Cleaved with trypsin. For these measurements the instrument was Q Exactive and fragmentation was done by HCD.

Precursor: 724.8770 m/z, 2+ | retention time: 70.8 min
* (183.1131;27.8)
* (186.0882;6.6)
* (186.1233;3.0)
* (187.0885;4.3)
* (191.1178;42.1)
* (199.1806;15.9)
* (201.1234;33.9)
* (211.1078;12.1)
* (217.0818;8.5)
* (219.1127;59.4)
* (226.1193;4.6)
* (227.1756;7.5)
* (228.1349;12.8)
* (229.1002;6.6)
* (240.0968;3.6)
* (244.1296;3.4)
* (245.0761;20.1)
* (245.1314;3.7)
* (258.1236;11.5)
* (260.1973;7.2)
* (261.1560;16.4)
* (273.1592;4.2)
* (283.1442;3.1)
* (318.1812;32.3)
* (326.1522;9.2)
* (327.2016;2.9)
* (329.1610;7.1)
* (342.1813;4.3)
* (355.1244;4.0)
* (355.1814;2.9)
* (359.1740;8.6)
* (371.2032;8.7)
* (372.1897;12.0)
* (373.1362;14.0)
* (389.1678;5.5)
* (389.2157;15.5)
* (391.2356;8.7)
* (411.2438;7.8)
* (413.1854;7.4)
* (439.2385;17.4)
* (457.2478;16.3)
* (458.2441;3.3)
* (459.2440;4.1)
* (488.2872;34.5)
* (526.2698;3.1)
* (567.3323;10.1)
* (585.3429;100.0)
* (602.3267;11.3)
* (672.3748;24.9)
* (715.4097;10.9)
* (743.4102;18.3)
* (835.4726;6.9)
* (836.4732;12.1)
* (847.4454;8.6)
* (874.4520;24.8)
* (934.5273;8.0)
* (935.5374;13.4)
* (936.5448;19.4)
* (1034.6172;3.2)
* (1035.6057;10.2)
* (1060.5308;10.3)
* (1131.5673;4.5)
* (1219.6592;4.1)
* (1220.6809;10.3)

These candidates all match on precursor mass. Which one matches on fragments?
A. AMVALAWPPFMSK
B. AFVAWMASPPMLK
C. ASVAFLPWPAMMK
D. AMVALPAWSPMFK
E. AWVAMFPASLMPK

Answer: B
The counts of b and y ions that match are 0 for A, 12 for B, 0 for C, 0 for D and 3 for E.

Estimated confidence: 0.99
Identified fragments: {"y2+": 260.1973, "y3+": 391.2356, "y4+": 488.2872, "y5+": 585.3429, "y6+": 672.3748, "y7+": 743.4102, "y8+": 874.4520, "y9+": 1060.5308, "y10+": 1131.5673, "b2+": 219.1127, "b3+": 318.1812, "b4+": 389.2157, "b4-H2O+": 371.2032, "a2+": 191.1178, "internal-PM": 229.1002, "internal-ML": 245.1314, "internal-AW": 258.1236, "internal-PPM": 326.1522, "internal-PML": 342.1813, "internal-SPPM": 413.1854, "internal-PPML": 439.2385}